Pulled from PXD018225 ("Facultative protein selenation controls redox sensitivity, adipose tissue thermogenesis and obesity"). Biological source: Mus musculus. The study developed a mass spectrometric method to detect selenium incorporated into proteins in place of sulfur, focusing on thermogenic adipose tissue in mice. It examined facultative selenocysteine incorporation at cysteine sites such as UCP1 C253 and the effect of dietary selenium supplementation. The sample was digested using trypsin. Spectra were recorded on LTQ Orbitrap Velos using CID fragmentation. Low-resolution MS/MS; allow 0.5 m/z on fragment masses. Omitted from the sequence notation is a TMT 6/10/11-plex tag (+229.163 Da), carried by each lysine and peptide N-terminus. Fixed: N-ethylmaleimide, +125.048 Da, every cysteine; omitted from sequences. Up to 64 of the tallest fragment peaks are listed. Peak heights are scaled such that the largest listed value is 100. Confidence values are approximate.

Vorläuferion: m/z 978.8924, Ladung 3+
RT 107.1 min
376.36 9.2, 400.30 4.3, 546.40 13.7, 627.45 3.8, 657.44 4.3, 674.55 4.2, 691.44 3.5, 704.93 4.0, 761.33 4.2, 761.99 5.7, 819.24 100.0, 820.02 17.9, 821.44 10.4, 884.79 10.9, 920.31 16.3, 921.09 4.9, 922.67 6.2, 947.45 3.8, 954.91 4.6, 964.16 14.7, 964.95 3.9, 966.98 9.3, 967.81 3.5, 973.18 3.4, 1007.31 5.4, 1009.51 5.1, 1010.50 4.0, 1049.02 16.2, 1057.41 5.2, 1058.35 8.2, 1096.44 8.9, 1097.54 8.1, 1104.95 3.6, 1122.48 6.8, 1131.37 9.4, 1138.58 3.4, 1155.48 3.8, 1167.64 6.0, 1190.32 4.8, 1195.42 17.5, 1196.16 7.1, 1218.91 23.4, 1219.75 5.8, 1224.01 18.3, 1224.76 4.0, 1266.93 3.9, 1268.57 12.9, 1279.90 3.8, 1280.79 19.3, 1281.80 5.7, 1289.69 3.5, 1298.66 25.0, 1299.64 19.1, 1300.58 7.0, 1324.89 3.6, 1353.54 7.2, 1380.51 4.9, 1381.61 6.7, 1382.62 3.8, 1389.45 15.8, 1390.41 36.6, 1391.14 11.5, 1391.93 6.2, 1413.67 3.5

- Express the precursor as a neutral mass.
  2933.655 Da [(m/z − 1.00728) × 3].

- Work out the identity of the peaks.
  376.36 y1
546.40 y3
674.55 y4
821.44 y5
922.67 y6
1009.51 y7
1096.44 y8
1167.64 y9
1298.66 y10
1413.67 y11
1190.32 y21 2+
1218.91 y22 2+
1268.57 y23 2+
1324.89 y24 2+
400.30 b2
627.45 b5
704.93 b13 2+
819.24 b15 2+
884.79 b16 2+
920.31 b17 2+
1007.31 b19 2+
1131.37 b21 2+
1195.42 b22 2+
1224.01 b23 2+
657.44 y4-NH3
1049.02 b20-NH3 2+ or b20-H2O 2+
1010.50 y7 13C
1299.64 y10 13C

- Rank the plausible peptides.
  GLVGAVTRPTGGIIDMASSTFQGIK, probability 99%

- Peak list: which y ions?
  y1, y3, y4, y5, y6, y7, y8, y9, y10, y11, y21, y22, y23 and y24.